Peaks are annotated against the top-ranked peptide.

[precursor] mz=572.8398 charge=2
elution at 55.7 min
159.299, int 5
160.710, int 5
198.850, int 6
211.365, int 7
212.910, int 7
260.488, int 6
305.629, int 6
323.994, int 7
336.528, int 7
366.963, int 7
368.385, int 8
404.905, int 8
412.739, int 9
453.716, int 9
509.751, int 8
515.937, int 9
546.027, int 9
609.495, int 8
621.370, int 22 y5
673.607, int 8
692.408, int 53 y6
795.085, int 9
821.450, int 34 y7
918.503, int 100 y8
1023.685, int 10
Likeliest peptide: ILPEAYALVR
Estimated confidence: 90%
Elemental formula: C54H89N13O14 | Theoretical neutral mass: 1143.6652 Da | Precursor error: -0.1 ppm | Share of listed intensity explained: 57% | Protein's organism: Staphylococcus aureus

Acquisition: Organism of origin: Staphylococcus aureus. Conditions of this sample: extract: insoluble protein fraction, trypsin digest. The digesting enzyme was trypsin. MS/MS acquired on Q Exactive.